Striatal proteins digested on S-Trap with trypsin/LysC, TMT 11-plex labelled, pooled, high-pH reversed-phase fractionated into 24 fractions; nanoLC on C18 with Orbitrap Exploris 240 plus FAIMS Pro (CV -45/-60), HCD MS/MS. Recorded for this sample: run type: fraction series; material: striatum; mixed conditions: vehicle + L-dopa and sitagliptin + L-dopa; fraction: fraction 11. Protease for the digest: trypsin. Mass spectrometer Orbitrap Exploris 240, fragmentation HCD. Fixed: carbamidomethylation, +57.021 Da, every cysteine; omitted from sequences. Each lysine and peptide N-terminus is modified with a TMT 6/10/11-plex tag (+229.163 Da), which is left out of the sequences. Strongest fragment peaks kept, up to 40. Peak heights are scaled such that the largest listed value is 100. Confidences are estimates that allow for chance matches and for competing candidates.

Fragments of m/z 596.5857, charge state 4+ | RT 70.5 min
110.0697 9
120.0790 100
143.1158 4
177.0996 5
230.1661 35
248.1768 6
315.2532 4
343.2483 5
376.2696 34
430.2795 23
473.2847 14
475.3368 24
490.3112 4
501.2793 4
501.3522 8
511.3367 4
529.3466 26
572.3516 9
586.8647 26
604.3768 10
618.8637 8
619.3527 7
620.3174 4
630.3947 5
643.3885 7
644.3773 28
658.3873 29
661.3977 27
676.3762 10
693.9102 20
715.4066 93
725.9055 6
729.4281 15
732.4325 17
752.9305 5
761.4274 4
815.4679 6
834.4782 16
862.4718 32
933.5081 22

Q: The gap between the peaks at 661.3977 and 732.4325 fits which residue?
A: The gap comes to 71.0348. The residue that fits is alanine (A), residue mass 71.0371.

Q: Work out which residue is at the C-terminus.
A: K (lysine).

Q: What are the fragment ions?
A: 120.0790 immonium F, 230.1661 whole tag, 315.2532 a1, 343.2483 b1, 376.2696 y1, 430.2795 b2, 473.2847 internal DK, 475.3368 y2, 501.3522 a3, 511.3367 b3-H2O, 529.3466 b3, 572.3516 internal VDK, 586.8647 y7-CH4SO^2, 604.3768 y3, 618.8637 y7^2, 620.3174 internal DKM[Oxidation], 630.3947 a4, 643.3885 y4-H2O, 644.3773 y4-NH3, 658.3873 b4, 661.3977 y4, 676.3762 y8^2, 693.9102 y9-CH4SO^2, 715.4066 b5, 725.9055 y9^2, 729.4281 y10-CH4SO^2, 732.4325 y5, 752.9305 b10^2, 761.4274 y10^2, 815.4679 y6-CH4SO, 834.4782 a6, 862.4718 b6, 933.5081 b7

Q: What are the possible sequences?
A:
#1 LSVEGFAVDKM[Oxidation]AGEVK | 0.99

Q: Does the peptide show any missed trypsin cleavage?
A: The count is 1, after K10.

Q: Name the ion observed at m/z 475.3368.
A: m/z 475.3368 is due to y2, that is, the last 2 residues (VK), charge 1+.

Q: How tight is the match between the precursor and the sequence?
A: The error is -12.6 ppm relative to the theoretical m/z of 596.5932.